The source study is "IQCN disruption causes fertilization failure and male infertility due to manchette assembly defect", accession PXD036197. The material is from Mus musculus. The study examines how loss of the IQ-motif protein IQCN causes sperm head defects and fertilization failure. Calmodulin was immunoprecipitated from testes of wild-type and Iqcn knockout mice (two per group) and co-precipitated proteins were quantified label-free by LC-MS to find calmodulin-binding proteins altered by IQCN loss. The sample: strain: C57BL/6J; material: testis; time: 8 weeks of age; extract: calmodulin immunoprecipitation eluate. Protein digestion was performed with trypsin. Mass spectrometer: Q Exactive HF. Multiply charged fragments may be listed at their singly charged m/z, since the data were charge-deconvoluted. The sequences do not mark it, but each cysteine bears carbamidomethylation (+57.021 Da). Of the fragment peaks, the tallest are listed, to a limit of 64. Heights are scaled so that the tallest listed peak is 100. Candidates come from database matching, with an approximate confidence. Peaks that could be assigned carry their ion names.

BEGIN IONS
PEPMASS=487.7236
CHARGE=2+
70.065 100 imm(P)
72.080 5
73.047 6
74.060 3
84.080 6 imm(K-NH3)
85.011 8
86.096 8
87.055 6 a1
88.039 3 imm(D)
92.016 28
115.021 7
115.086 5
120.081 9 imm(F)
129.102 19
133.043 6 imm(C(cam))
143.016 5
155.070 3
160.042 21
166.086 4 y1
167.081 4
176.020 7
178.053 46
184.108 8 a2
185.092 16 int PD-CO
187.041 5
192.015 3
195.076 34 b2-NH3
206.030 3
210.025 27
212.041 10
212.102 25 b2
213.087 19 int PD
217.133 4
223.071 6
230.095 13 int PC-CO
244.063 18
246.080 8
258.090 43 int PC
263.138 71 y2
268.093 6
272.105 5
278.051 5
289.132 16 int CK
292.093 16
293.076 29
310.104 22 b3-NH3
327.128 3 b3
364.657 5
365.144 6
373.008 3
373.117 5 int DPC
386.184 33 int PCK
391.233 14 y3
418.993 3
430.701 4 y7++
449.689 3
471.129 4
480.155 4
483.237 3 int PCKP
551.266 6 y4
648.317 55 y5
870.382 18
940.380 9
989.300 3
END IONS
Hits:
1. NPDPCKPF, probability 99%
Matched intensity: 58%; Bonds covered: 7 of 7; From protein: Acrosomal protein KIAA1210 (Kiaa1210, E9Q0C6); Protein positions: 1519-1526; Measured neutral mass: 973.433 Da; Stretches of unproven order: none